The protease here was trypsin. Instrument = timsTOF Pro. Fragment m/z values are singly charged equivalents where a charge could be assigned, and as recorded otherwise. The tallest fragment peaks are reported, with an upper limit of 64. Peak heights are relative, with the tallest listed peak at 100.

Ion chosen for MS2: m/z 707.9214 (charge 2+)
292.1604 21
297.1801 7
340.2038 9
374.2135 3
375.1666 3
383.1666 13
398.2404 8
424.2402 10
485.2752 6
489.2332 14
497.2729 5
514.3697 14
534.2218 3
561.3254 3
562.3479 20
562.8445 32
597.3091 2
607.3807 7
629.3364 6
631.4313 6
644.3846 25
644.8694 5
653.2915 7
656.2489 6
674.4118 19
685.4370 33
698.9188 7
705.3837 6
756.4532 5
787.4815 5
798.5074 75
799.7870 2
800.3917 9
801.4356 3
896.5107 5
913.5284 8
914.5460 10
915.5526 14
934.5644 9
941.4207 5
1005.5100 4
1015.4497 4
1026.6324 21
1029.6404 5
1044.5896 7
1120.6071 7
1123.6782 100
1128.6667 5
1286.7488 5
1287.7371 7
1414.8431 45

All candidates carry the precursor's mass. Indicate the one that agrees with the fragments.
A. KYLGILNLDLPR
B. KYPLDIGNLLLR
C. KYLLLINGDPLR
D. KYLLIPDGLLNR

Choose B, KYPLDIGNLLLR. Ion matches (b and y): 5 for A, 9 for B, 5 for C and 4 for D.

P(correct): 0.99
Annotated peaks: b2 = 292.1604, int. IGNL = 398.2404, b4-NH3 = 485.2752, int. YPLD = 489.2332, y4 = 514.3697, y10++ = 562.3479, y6 = 685.4370, parent-H2O++ = 698.9188, y7 = 798.5074, y8-NH3 = 896.5107, y8 = 913.5284, y9 = 1026.6324, y10 = 1123.6782, y11 = 1286.7488, parent = 1414.8431